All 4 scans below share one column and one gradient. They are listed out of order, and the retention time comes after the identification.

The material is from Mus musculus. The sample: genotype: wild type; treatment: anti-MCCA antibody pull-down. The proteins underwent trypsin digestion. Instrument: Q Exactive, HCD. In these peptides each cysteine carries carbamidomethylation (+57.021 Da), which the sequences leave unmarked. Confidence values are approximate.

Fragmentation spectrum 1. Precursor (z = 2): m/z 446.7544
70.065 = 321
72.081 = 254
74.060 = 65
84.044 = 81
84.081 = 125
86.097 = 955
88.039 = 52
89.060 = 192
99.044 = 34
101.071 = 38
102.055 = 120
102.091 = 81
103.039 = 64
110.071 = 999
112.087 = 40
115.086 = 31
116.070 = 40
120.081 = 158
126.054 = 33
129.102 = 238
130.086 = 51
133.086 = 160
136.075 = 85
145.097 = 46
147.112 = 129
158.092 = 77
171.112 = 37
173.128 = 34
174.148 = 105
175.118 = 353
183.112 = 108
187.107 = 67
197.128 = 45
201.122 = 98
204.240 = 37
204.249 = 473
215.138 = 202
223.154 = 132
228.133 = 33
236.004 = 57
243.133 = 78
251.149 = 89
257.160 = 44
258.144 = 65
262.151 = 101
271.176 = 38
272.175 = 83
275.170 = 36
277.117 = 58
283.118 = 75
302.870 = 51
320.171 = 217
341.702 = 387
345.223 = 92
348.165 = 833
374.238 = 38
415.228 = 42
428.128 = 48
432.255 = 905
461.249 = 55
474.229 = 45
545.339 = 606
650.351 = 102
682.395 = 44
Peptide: (-17.03)-QVHISGIR 0.99
Fragment assignments: 72.081 -> imm(V); 84.044 -> a1; 86.097 -> imm(L/I); 101.071 -> imm(Q); 110.071 -> imm(H); 112.087 -> imm(R-NH3); 158.092 -> y1-NH3; 171.112 -> GI internal; 173.128 -> IS-CO internal; 175.118 -> y1; 183.112 -> a2; 201.122 -> IS internal; 223.154 -> HI-CO internal; 251.149 -> HI internal; 258.144 -> ISG internal; 271.176 -> y2-NH3; 320.171 -> a3; 341.702 -> y6++; 345.223 -> y3; 348.165 -> b3; 415.228 -> y4-NH3; 432.255 -> y4; 461.249 -> b4; 545.339 -> y5; 682.395 -> y6
Elution time: 16.6 minutes

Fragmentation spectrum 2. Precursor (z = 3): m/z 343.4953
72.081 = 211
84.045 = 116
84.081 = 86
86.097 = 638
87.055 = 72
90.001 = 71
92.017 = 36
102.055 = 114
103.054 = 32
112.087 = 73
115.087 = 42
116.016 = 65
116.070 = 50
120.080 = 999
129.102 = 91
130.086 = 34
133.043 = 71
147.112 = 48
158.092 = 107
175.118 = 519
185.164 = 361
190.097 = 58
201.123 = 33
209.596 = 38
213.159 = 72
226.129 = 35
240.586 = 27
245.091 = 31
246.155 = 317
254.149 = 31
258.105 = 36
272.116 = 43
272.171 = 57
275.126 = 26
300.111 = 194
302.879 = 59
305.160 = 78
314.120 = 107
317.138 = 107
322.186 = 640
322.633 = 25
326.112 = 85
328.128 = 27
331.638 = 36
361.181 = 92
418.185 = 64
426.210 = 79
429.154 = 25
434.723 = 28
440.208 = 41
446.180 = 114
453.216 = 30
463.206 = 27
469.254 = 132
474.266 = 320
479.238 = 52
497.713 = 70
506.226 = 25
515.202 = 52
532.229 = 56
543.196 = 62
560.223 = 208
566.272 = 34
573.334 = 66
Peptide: CRENFFR 0.99
Fragment assignments: 84.045 -> imm(E-H2O); 87.055 -> imm(N); 102.055 -> imm(E); 112.087 -> imm(R-NH3); 120.080 -> imm(F); 133.043 -> a1; 158.092 -> y1-NH3; 175.118 -> y1; 300.111 -> b2-NH3; 305.160 -> y2-NH3; 317.138 -> b2; 322.186 -> y2; 418.185 -> a3; 426.210 -> y6-NH3++; 429.154 -> b3-NH3; 434.723 -> y6++; 446.180 -> b3; 469.254 -> y3; 532.229 -> a4; 543.196 -> b4-NH3; 560.223 -> b4; 566.272 -> y4-NH3
Elution time: 12.5 minutes

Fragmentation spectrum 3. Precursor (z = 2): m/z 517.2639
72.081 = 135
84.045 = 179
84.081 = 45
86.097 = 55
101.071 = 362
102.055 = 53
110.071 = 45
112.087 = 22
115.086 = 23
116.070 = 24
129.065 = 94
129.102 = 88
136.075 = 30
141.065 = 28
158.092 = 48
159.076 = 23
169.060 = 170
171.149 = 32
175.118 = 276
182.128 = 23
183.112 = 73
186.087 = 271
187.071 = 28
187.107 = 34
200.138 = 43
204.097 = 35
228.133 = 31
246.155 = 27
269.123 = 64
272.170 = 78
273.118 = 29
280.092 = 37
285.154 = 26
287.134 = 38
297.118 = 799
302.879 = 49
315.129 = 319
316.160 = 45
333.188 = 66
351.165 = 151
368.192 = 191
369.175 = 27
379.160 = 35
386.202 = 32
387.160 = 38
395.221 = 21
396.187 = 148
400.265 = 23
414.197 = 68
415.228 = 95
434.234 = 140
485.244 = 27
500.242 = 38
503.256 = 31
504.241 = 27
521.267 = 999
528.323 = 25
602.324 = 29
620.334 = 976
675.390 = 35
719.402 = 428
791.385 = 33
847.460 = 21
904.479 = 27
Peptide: EGQVVSTSAR 0.99
Fragment assignments: 72.081 -> imm(V); 84.045 -> imm(E-H2O); 101.071 -> imm(Q); 102.055 -> a1; 112.087 -> imm(R-NH3); 158.092 -> y1-NH3; 159.076 -> a2; 169.060 -> b2-H2O; 175.118 -> y1; 186.087 -> GQ internal; 187.071 -> b2; 187.107 -> VS internal; 200.138 -> QV-CO internal; 228.133 -> QV internal; 246.155 -> y2; 285.154 -> GQV internal; 287.134 -> a3; 297.118 -> b3-H2O; 315.129 -> b3; 316.160 -> y3-NH3; 333.188 -> y3; 386.202 -> a4; 396.187 -> b4-H2O; 414.197 -> b4; 415.228 -> y8-H2O++; 434.234 -> y4; 503.256 -> y5-H2O; 504.241 -> y5-NH3; 521.267 -> y5; 602.324 -> y6-H2O; 620.334 -> y6; 719.402 -> y7; 847.460 -> y8; 904.479 -> y9
Elution time: 7.1 minutes

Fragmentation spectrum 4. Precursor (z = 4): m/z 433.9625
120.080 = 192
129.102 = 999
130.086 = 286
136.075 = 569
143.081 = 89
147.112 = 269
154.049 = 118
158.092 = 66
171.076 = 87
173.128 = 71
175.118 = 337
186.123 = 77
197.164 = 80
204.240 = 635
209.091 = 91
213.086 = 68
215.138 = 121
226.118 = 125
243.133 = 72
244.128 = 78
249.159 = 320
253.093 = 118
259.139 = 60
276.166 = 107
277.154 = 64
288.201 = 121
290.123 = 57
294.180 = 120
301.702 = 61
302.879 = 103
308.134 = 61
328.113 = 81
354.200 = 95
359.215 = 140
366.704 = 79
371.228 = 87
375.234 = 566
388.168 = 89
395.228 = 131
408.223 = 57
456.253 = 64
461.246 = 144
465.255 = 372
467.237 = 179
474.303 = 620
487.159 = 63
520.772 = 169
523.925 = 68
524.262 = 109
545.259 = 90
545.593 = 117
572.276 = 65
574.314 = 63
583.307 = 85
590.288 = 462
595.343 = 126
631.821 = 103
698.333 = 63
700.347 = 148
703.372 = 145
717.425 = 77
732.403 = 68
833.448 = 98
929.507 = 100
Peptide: VSM(+15.99)HDEGKTHSITFK 0.99
Fragment assignments: 120.080 -> imm(F); 129.102 -> y1-H2O; 130.086 -> y1-NH3; 147.112 -> y1; 277.154 -> y2-NH3; 294.180 -> y2; 366.704 -> y6++; 395.228 -> y3; 408.223 -> y7-H2O++; 467.237 -> y12+++; 545.259 -> y14+++; 545.593 -> y14+++ 13C; 595.343 -> y5; 631.821 -> y11++; 700.347 -> y12++; 732.403 -> y6; 833.448 -> y7
Probably mixed in: KLEPNDKVVTR, charge 3, m/z 433.58; its peaks: 175.118 -> y1; 276.166 -> y2; 371.228 -> b3; 375.234 -> y3; 474.303 -> y4; 717.425 -> y6
Elution time: 8.0 minutes